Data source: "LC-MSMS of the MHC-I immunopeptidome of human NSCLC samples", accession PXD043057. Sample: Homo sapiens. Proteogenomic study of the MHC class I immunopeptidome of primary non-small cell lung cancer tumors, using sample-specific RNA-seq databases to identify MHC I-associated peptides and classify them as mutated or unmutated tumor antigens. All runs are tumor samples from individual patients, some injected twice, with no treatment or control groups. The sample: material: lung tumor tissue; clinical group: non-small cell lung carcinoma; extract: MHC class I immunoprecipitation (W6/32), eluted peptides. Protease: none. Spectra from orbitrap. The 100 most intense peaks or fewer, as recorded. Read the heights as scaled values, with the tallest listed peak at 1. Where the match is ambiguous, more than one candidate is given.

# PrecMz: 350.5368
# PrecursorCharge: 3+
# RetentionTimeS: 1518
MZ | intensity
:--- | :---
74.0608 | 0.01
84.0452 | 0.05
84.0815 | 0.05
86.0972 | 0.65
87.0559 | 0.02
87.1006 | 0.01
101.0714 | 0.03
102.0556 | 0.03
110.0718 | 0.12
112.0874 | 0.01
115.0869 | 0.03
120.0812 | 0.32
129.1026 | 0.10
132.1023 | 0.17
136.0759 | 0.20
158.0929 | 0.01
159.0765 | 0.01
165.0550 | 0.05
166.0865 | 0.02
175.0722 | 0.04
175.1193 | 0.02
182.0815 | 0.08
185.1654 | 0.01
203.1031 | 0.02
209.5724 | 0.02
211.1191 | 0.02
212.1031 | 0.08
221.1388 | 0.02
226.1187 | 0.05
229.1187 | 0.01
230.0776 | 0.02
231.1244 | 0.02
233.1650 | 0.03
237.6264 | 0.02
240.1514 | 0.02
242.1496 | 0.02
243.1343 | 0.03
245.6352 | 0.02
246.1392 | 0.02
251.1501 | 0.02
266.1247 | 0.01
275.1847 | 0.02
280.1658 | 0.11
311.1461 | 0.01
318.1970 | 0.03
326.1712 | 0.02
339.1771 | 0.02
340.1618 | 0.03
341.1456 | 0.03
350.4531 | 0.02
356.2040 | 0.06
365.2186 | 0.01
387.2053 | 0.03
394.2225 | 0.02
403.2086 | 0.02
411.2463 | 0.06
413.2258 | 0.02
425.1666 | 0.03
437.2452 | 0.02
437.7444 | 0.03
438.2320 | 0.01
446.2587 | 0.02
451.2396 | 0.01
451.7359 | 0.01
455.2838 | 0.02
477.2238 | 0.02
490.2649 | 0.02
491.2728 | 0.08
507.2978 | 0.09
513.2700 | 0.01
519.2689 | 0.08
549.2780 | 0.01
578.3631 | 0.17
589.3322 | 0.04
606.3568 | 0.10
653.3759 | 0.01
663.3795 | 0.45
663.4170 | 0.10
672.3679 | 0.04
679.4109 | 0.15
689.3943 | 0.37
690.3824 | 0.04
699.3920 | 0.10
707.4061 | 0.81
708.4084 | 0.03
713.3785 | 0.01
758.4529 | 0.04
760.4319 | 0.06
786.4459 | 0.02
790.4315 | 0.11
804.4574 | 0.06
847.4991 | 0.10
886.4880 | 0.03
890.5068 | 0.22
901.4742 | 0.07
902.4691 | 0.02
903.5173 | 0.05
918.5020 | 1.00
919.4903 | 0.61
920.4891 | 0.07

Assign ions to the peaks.
* 74.0608 = T immonium
* 86.0972 = L/I immonium
* 87.0559 = N immonium
* 87.1006 = L/I immonium isotope
* 110.0718 = H immonium
* 112.0874 = R-NH3 immonium
* 132.1023 = y(1)
* 212.1031 = PN internal
* 229.1187 = y(2)-NH3
* 245.6352 = b(4)-NH3^2
* 326.1712 = y(3)-NH3
* 394.2225 = b(7)-NH3^2
* 451.2396 = b(8)-NH3^2
* 490.2649 = b(4)-NH3
* 507.2978 = b(4)
* 578.3631 = a(5)
* 589.3322 = b(5)-NH3
* 606.3568 = b(5)
* 679.4109 = a(6)
* 689.3943 = b(6)-H2O
* 690.3824 = b(6)-NH3
* 707.4061 = b(6)
* 708.4084 = b(6) isotope
* 786.4459 = b(7)-H2O
* 804.4574 = b(7)
* 890.5068 = a(8)
* 901.4742 = b(8)-NH3
* 918.5020 = b(8)

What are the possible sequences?
RRGHVTPNL (confidence 0.99)